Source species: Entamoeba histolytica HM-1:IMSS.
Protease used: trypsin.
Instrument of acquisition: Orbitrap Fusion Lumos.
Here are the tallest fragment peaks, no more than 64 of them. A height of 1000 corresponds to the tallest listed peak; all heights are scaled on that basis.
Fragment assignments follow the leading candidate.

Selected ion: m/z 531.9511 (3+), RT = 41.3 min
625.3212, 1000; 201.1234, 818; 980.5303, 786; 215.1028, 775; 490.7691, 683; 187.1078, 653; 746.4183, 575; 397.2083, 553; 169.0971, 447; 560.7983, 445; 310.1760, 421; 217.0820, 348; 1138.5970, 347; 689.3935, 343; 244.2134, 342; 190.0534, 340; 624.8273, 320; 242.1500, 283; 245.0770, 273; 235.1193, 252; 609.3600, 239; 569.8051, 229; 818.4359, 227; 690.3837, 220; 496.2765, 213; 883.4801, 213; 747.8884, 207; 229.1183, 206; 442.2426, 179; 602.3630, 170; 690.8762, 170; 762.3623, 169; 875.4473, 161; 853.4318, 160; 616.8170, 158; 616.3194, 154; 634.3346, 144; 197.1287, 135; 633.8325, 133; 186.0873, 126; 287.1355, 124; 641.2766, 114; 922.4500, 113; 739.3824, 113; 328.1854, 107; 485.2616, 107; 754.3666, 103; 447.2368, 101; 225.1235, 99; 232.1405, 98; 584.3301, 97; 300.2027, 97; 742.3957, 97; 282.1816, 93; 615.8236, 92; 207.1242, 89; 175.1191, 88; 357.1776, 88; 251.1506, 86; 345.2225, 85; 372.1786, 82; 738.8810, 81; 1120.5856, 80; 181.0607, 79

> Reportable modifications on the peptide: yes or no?
No, none.

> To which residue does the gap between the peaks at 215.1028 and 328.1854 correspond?
Gap of 113.0826 observed, consistent with residue mass 113.0841 for leucine or isoleucine (L/I).

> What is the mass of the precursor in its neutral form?
That works out to 1592.831 Da: (m/z − 1.00728) × 3.

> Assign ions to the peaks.
internal QG at 186.09, a2 at 187.11, internal DI-CO at 201.12, internal PH-CO at 207.12, b2 at 215.10, internal DI at 229.12, internal PH at 235.12, internal IQ at 242.15, internal HL at 251.15, internal QGT at 287.14, y2 at 310.18, b3 at 328.19, internal DIQ at 357.18, internal PHH at 372.18, y3 at 397.21, y7 2+ at 442.24, internal PHHL at 485.26, y8 2+ at 490.77, y4 at 496.28, y10-H2O 2+ at 560.80, y10 2+ at 569.81, internal PHHLV at 584.33, y5 at 609.36, y11-H2O 2+ at 624.83, y11-NH3 2+ at 625.32, y11 2+ at 633.83, y11 2+ isotope at 634.33, y13-H2O 2+ at 738.88, y13-H2O 2+ isotope at 739.38, y6 at 746.42, y13 2+ at 747.89, y7 at 883.48, y8 at 980.53, y10-H2O at 1120.59, y10 at 1138.60

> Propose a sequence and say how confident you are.
VDIQGTPHHLVSYK (99%)

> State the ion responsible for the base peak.
The signal at m/z 625.3212 corresponds to y11-NH3 2+, namely the last 11 residues (QGTPHHLVSYK), charge 2+ after loss of ammonia.

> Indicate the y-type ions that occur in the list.
y2, y3, y4, y5, y6, y7, y8, y10, y11 and y13.

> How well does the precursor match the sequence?
+0.2 ppm, based on a calculated m/z of 531.9510.